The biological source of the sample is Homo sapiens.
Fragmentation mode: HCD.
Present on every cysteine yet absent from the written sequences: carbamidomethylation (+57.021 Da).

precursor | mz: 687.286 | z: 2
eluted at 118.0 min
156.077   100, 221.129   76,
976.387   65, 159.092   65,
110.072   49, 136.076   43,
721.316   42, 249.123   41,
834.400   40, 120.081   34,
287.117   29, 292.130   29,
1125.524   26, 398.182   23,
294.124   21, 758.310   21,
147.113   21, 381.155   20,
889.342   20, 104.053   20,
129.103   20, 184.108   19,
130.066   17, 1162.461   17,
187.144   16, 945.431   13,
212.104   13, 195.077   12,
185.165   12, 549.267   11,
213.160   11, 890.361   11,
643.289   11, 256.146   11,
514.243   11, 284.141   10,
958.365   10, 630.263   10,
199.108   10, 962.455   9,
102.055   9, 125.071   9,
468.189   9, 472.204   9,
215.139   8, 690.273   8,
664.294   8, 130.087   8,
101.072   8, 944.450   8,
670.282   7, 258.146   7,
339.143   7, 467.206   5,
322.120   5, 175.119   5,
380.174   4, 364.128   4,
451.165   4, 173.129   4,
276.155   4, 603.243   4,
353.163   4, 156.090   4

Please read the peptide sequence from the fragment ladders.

Precursor m/z = 687.286, charge = 2+, neutral mass = 1372.557 Da.

The y ladder begins at 19.018 (water plus a proton) and is read from the C-terminus:
y1 156.077: +137.059 = H
y2 287.117: +131.040 = M
y4 514.243: +227.126 = possibly A + R, or L/I + N, or Q + V
y5 643.289: +129.046 = E
y6 758.310: +115.021 = D
y7 889.342: +131.032 = M
y8 976.387: +87.045 = S
y9 1162.461: +186.074 = W
Mass difference, last y ion to MH+: 211.10 = possibly N + P

Starting from a proton (1.007), the b series reads from the N-terminus:
b2 212.104: +211.097 = possibly N + P
b3 398.182: +186.078 = W

What the steps support is <211.097>WSMDE<227.126>MH; they leave the rest open.

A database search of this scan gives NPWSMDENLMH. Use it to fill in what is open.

211.097 Da is NP, whose residues add up to 211.096.
227.126 Da is NL, whose residues add up to 227.127.
Its calculated mass is 1372.554 Da, and the precursor gives 1372.557.

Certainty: 99%
Peak annotations: 102.055 Imm-E; 104.053 Imm-M; 110.072 Imm-H; 156.077 y1; 159.092 Imm-W; 184.108 a2; 195.077 b2-NH3; 212.104 b2; 256.146 int(PW-CO); 284.141 int(PW); 287.117 y2; 380.174 b3-H2O; 381.155 b3-NH3; 398.182 b3; 467.206 b4-H2O; 468.189 b4-NH3; 472.204 int(DENL); 514.243 y4; 630.263 y10^2+; 643.289 y5; 758.310 y6; 889.342 y7; 958.365 y8-H2O; 976.387 y8; 1162.461 y9